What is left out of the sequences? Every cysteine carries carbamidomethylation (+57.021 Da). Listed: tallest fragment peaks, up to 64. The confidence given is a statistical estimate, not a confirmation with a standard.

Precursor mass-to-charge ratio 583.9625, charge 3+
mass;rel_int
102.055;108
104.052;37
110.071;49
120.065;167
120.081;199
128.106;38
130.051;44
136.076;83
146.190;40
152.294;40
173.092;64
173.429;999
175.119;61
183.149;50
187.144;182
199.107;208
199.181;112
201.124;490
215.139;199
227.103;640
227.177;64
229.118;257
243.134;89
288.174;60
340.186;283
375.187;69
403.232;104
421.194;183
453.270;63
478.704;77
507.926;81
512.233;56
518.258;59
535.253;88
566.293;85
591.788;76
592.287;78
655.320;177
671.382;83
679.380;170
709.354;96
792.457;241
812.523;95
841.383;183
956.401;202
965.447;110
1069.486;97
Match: VEPEILLDGEHDIDR
Assignment confidence: 0.99
Alternative assignments: none close
Mods: none; Molecular formula: C75H120N20O28; Calculated monoisotopic mass: 1748.8581 Da; Error: +4.3 ppm; Explained intensity: 39%; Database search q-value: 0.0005
Peak annotations:
102.055	imm. E
110.071	imm. H
175.119	y1
201.124	a2
229.118	b2
340.186	int PEI
403.232	y3
421.194	y7++
453.270	int PEIL
478.704	y8++
507.926	y13+++
518.258	y4
535.253	y9++
591.788	y10++
592.287	y10++ M+1
655.320	y5
841.383	y7
956.401	y8
1069.486	y9

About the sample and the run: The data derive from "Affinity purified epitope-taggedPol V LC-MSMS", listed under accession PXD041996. Organism of origin: Arabidopsis thaliana. Experimental condition: strain: T87 cell line; material: cultured cells; genotype: stably expressing 3xFLAG-10xHis-NRPE1 and GFP; extract: anti-FLAG affinity purified Pol V complex; medium: JPL3 medium. The protease used was trypsin. The instrument was Q Exactive, and the fragmentation method was HCD.